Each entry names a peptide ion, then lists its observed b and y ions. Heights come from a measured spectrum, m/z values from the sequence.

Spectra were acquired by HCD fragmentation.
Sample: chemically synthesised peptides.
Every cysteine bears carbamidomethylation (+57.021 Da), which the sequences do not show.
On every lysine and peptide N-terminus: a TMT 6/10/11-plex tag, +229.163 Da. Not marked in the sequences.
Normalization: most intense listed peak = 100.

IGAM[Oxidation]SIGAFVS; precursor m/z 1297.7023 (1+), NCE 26
343.25	12	b1
400.28	5	b2
471.31	12	b3
618.35	17	b4
705.38	19	b5
818.46	55	b6
875.49	20	b7
946.52	49	b8
955.46	2	y10
1093.59	65	b9
1192.66	100	b10

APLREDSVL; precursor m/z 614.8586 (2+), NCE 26
132.10	4	y1
231.17	4	y2
301.21	27	b1
334.23	8	b4++
398.26	1	b2
398.75	5	b5++
456.26	100	b6++
499.78	23	b7++
511.34	5	b3
549.31	24	b8++

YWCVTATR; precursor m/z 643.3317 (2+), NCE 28
175.12	100	y1
276.17	7	y2
347.20	8	y3
393.23	82	b1
448.25	12	y4
547.32	15	y5
579.31	30	b2
707.35	32	y6
739.34	27	b3
838.41	37	b4
893.43	63	y7
939.46	36	b5
1010.50	28	b6
1111.54	39	b7

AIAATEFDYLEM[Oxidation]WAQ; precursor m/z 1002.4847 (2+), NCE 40
147.08	17	y1
218.11	10	y2
301.21	38	b1
404.19	1	y3
414.29	38	b2
485.33	45	b3
556.37	49	b4
657.41	34	b5
786.46	54	b6
933.52	13	b7
1048.55	100	b8
1211.61	17	b9
1324.70	5	b10
1453.74	2	b11